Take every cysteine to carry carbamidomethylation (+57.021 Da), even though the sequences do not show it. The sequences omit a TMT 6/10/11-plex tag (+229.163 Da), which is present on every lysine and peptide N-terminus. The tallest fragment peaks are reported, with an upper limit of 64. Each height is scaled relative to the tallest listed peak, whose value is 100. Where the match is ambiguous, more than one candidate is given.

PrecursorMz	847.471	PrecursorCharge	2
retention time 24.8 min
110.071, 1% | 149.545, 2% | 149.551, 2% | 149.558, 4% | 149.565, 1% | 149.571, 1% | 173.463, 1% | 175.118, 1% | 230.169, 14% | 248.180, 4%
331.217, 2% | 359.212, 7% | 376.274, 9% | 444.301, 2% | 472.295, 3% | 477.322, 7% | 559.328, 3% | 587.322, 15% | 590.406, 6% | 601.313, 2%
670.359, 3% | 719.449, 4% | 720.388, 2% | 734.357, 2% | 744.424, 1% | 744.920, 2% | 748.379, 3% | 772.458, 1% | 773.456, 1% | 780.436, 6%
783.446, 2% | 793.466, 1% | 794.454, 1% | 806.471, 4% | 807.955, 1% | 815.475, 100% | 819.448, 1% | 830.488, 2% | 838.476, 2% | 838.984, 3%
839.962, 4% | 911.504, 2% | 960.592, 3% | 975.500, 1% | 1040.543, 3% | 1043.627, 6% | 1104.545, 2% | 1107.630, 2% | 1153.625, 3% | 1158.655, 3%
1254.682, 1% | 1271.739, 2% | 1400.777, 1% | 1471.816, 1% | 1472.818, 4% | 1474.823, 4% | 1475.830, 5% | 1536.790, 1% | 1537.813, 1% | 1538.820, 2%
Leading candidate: EIDM(+15.99)LQELTK
ID confidence: high, 99%
Also possible: none in contention
Formula: C68[13C]8H130N14[15N]2O24S
Monoisotopic mass: 1692.9374 Da
Share of listed intensity explained: 75%
Bond coverage: 8 of 9
Protein match: NADH dehydrogenase [ubiquinone] flavoprotein 1, mitochondrial (CTHT_0040970, G0SA46)
Residues: 434-443
Measured neutral mass: 1692.927 Da
Order not shown by the fragments: L5-Q6
Assignments:
230.169  whole tag
331.217  a1
359.212  b1
376.274  y1
444.301  a2
472.295  b2
477.322  y2
559.328  a3
587.322  b3
590.406  y3
670.359  b4-CH4SO
719.449  y4
734.357  b4
783.446  b5-CH4SO
815.475  parent-CH4SO++
830.488  y5-NH3
838.476  parent-H2O++
838.984  parent-H2O++ isotope
911.504  b6-CH4SO
960.592  y6
975.500  b6
1040.543  b7-CH4SO
1043.627  y7-CH4SO
1104.545  b7
1107.630  y7
1153.625  b8-CH4SO
1158.655  y8-CH4SO
1254.682  b9-CH4SO
1271.739  y9-CH4SO

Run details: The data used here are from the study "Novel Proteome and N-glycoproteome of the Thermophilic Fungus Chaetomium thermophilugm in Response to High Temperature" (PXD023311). The biological source of the sample is Thermochaetoides thermophila. Sample conditions: strain: CGMCC 3.17990; material: mycelium; medium: CCM medium; time: 3 days growth; temperature: 30, 50 and 55 °C mixed in one TMT set; fraction: 10. Proteins were subjected to digestion with trypsin. Fragmentation: HCD; instrument: Q Exactive Plus.